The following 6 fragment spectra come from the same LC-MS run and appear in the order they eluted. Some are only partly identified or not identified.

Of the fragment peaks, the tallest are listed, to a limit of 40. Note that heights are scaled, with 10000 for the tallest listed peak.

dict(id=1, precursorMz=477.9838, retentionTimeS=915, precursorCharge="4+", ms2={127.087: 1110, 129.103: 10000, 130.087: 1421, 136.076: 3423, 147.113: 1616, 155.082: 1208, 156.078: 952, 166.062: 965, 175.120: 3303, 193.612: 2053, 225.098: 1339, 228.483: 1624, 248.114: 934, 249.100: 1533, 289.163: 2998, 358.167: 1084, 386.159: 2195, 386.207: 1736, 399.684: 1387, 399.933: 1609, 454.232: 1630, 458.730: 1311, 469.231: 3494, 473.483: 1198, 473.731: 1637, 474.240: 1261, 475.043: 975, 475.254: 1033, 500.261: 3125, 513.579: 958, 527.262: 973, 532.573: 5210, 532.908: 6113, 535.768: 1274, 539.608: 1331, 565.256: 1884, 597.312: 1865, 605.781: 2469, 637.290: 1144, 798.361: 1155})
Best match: unassigned

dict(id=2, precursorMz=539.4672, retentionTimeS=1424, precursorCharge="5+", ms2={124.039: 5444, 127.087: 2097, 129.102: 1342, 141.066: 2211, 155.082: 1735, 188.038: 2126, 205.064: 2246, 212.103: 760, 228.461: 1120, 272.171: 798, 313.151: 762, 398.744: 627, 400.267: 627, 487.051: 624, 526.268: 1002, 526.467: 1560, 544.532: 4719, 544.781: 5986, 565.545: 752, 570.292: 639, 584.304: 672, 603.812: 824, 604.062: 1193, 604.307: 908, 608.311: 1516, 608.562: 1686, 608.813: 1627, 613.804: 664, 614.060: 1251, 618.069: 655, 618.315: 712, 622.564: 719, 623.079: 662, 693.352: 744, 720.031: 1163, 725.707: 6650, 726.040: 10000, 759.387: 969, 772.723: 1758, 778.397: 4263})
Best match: no reliable match

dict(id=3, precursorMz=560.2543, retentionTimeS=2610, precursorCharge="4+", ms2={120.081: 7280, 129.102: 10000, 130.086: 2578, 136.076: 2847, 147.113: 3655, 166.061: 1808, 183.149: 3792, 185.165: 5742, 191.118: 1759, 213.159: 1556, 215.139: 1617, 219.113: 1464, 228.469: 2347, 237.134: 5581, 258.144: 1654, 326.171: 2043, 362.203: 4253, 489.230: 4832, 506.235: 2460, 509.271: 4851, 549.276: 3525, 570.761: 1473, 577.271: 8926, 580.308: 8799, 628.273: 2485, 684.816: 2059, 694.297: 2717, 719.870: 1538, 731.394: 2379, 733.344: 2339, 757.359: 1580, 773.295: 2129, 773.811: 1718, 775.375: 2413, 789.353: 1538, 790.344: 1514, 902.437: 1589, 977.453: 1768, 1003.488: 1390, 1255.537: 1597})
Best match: not identified
A peptide near this m/z would explain some peaks: RDFSAPTLEDHFNK (3+), giving y1 147.113; b4 506.235; b5 577.271; b7 775.375; y6 789.353; y7 902.437; y8 1003.488

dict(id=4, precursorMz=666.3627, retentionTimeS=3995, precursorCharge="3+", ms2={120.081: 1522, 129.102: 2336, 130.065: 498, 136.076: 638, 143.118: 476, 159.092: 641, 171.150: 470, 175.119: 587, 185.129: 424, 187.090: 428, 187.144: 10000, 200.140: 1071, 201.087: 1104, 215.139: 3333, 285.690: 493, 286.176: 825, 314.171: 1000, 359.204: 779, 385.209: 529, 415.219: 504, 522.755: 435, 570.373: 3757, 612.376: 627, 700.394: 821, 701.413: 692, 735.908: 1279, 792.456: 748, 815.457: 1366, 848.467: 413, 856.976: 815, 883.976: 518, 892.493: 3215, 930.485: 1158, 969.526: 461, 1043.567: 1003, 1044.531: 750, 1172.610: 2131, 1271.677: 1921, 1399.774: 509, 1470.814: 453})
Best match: no reliable match

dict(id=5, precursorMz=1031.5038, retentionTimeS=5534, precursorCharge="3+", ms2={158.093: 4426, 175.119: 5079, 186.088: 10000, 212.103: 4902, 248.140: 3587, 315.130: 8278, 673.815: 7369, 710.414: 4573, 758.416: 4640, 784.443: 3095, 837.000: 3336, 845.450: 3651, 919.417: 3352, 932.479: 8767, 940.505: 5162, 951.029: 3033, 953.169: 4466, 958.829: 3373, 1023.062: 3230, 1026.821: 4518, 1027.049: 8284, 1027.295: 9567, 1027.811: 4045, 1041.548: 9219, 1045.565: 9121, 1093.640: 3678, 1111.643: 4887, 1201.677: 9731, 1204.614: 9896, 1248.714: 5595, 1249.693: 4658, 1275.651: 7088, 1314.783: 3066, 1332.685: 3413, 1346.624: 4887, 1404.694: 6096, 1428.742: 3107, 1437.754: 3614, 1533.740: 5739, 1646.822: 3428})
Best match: no confident match

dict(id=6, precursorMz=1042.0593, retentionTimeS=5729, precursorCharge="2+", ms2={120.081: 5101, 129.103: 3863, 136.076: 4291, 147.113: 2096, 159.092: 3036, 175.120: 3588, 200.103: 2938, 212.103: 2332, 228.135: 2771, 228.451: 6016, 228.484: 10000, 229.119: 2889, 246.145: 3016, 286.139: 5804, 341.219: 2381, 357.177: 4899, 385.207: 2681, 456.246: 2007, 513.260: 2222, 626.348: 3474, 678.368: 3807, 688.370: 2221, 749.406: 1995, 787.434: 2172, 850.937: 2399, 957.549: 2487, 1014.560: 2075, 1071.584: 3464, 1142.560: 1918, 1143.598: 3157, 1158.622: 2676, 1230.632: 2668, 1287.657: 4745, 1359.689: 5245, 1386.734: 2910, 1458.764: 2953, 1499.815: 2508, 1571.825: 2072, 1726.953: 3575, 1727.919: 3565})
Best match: no confident match

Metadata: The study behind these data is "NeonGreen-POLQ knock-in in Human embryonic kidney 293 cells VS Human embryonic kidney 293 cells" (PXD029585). Source organism: Homo sapiens. Nuclear extracts (5 mg) immunoprecipitated with mNeonGreen-Trap magnetic agarose beads, on-bead trypsin/LysC digestion, C18 StageTip desalting; label-free nanoLC-MS/MS on Orbitrap Exploris 480. Recorded for this sample: strain: HEK-293T; material: nuclear extract; extract: mNeonGreen-Trap immunoprecipitation. Digestion was done with trypsin. Which instrument and fragmentation? Orbitrap Exploris 480 and HCD.